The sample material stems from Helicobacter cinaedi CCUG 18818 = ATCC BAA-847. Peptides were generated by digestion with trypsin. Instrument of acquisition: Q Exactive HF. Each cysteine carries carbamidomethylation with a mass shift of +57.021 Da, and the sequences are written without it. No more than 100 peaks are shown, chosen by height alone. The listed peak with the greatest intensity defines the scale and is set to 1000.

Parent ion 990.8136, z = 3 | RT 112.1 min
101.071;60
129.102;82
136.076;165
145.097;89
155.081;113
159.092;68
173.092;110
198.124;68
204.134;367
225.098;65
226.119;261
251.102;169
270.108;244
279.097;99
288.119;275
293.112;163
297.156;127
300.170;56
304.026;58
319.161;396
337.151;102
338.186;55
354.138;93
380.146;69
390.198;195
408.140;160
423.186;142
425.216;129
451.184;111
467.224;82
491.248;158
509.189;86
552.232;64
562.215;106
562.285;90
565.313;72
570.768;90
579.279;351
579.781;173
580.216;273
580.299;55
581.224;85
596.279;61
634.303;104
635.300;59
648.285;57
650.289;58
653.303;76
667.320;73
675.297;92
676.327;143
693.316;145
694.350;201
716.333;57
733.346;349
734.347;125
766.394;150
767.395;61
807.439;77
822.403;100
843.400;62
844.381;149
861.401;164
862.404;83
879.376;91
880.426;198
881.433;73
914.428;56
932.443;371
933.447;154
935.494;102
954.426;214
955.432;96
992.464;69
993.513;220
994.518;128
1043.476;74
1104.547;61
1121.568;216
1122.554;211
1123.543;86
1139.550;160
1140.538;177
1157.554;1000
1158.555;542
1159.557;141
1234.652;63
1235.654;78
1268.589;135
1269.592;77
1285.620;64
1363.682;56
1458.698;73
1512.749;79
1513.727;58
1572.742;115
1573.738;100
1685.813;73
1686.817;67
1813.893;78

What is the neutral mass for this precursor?
2969.419 Da, obtained as 3 × (m/z − 1.00728).

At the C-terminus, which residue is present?
Lysine (K).

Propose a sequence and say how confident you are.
{"ATDYEIWLESHINIQPQAQGNATAN[+0.9840]GK": "99%"}

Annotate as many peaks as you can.
204.13,y2 +GK
319.16,y3 +N[+0.9840]
390.20,y4 +A
491.25,y5 +T
562.29,y6 +A
676.33,y7 +N
733.35,y8 +G
861.40,y9 +Q
932.44,y10 +A
1157.55,y12 +PQ
579.28,y12++
1285.62,y13 +Q
1512.75,y15 +NI
1139.55,y21++
933.45,y25+++
173.09,b2 +AT
288.12,b3 +D
451.18,b4 +Y
580.22,b5 +E
693.32,b6 +I
879.38,b7 +W
992.46,b8 +L
1458.70,b12
1572.74,b13 +N
1685.81,b14 +I
843.40,b14++
1813.89,b15 +Q
129.10,y1-H2O
716.33,y8-NH3
844.38,y9-NH3
914.43,y10-H2O
1043.48,y11-NH3
1140.54,y12-NH3
570.77,y12-NH3++
1268.59,y13-NH3
634.30,y13-H2O++
155.08,b2-H2O
270.11,b3-H2O
562.22,b5-H2O
675.30,b6-H2O
145.10,a2
423.19,a4
552.23,a5
198.12,internal-QP-CO
225.10,internal-SH
226.12,internal-QP
251.10,internal-DY-CO
279.10,internal-DY
293.11,internal-YE
297.16,internal-PQA
300.17,internal-IW
354.14,internal-ESH
380.15,internal-TDY
408.14,internal-DYE
425.22,internal-QPQA
467.22,internal-LESH
509.19,internal-TDYE
596.28,internal-PQAQGN
101.07,imm Q
136.08,imm Y
159.09,imm W
579.78,y12++ 13C
581.22,b5 13C
734.35,y8 13C
862.40,y9 13C
1158.56,y12 13C
1159.56,y12 13C2
1269.59,y13-NH3 13C
1573.74,b13 13C
1686.82,b14 13C